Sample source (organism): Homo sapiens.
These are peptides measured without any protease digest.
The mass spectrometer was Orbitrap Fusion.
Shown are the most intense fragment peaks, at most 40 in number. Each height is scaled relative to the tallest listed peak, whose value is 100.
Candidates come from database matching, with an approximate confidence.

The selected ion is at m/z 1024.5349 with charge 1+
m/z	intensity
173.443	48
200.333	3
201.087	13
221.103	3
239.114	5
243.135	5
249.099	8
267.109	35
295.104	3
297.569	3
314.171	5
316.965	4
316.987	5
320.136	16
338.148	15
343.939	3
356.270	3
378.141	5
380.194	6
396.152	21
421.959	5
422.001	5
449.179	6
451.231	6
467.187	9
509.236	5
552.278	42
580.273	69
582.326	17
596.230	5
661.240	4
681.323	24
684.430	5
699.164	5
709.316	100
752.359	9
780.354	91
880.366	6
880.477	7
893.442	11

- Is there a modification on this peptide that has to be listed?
  No, none.

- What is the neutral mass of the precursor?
  Applying (m/z − 1.00728) × 1 yields 1023.528 Da.

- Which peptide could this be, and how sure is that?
  * AEIEHEALI (99%)

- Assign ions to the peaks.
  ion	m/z
b2	201.087
EH-CO internal	239.114
EI internal	243.135
EH-H2O internal	249.099
EH internal	267.109
b3	314.171
HEA-H2O internal	320.136
HEA internal	338.148
EHE-H2O internal	378.141
IEH internal	380.194
EHE internal	396.152
HEAL internal	451.231
EHEA internal	467.187
EIEH internal	509.236
a5	552.278
b5	580.273
y5	582.326
a6	681.323
b6	709.316
a7	752.359
b7	780.354
b8	893.442